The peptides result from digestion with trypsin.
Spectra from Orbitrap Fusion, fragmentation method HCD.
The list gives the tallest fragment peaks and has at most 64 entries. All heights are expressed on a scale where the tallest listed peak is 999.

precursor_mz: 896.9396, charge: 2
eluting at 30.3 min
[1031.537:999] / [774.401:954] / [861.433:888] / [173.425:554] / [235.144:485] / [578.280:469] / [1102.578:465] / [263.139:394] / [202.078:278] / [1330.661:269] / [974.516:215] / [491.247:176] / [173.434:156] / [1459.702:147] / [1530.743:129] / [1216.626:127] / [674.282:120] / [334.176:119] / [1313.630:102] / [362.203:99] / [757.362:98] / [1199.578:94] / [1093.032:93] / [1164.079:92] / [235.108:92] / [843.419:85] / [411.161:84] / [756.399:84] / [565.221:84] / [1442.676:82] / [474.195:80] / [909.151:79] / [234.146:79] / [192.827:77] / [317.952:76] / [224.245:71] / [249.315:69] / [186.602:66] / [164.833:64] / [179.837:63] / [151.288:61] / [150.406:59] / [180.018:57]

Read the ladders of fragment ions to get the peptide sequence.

With m/z 896.9396 and charge 2+, the precursor has a neutral mass of 1791.865 Da.

Starting from water plus a proton (19.018), the y series reads from the C-terminus:
y2 234.146: +215.128 = a gap, perhaps K + S
y3 362.203: +128.057 = Q
y4 491.247: +129.044 = E
y5 578.280: +87.033 = S
y7 774.401: +196.121 = a gap, perhaps P + V
y8 861.433: +87.032 = S
y9 974.516: +113.083 = L/I
y10 1031.537: +57.021 = G
y11 1102.578: +71.041 = A
y12 1216.626: +114.048 = N
y13 1330.661: +114.035 = N
y14 1459.702: +129.041 = E
y15 1530.743: +71.041 = A
Mass difference, last y ion to MH+: 262.13 = a gap, perhaps V + Y

b series (read from the N-terminus; start 1.007, a proton):
b2 263.139: +262.132 = a gap, perhaps V + Y
b3 334.176: +71.037 = A

These steps get as far as [262.132 Da]AENNAGLS[196.121 Da]SEQ[215.128 Da], leaving the gaps open. Leu and Ile weigh the same, so both are written L.

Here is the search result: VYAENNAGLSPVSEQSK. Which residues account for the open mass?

262.132 = VY (calculated 262.132)
196.121 = PV (calculated 196.121)
215.128 = SK (calculated 215.127)
Its calculated mass is 1791.864 Da, and the precursor gives 1791.865.

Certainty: 0.99
Fragment ions:
234.146,y2+ +SK
362.203,y3+ +Q
491.247,y4+ +E
578.280,y5+ +S
774.401,y7+ +PV
861.433,y8+ +S
974.516,y9+ +L
1031.537,y10+ +G
1102.578,y11+ +A
1216.626,y12+ +N
1330.661,y13+ +N
1459.702,y14+ +E
1530.743,y15+ +A
263.139,b2+ +VY
334.176,b3+ +A
843.419,y8-H2O+
1313.630,y13-NH3+
1442.676,y14-NH3+
674.282,b6-NH3+
235.144,a2+
235.108,YA internal